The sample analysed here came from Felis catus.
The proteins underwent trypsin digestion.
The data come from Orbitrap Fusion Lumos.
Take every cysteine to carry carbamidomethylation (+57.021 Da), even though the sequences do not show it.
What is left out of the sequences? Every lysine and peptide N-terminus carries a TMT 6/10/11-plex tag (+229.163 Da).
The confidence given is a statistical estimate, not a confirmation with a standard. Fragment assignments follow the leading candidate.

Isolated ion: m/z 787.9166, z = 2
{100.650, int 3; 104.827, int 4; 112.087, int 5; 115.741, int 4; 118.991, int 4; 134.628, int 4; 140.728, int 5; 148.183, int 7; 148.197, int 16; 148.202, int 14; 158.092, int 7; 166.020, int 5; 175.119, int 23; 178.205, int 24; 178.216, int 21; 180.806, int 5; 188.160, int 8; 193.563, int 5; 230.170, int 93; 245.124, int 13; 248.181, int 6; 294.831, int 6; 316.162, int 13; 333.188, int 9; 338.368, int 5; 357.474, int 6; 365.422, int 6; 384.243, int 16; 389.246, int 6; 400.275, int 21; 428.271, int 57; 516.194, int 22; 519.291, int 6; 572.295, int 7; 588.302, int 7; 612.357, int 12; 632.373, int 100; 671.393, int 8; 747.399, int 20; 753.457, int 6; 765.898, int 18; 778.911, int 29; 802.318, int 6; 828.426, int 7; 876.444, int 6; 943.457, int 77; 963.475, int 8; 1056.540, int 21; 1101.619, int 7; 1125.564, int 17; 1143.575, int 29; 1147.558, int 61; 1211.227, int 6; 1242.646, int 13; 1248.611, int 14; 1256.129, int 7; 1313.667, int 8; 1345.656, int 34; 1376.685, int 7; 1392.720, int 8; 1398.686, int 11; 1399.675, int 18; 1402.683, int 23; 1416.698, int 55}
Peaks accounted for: 175.119 y(1) +R, 333.188 y(3) +AS, 519.291 y(5) +SV, 632.373 y(6) +L, 747.399 y(7) +D, 876.444 y(8) +E, 963.475 y(9) +S, 1147.558 y(11) +PS, 1248.611 y(12) +T, 428.271 b(2) +PT, 612.357 b(4) +PS, 828.426 b(6) +SE, 943.457 b(7) +D, 1056.540 b(8) +L, 1143.575 b(9) +S, 1242.646 b(10) +V, 1313.667 b(11) +A, 158.092 y(1)-NH3, 245.124 y(2)-NH3, 316.162 y(3)-NH3, 1125.564 b(9)-H2O, 400.275 a(2), 778.911 prec-H2O^2, 516.194 PSSED internal, 112.087 R-NH3 immonium, 230.170 intact tag
Top candidate: PTPSSEDLSVASR
Estimated probability: 99%
Could also be: nothing close
PTMs: only the fixed ones
Precursor mass error: +2.3 ppm
Matched intensity: 63%
Cleavages seen: 11 of 12
From protein: Pregnancy zone protein-like (PZP, A0ABI7YCX2)
Protein's organism: Felis catus
Measured neutral mass: 1573.819 Da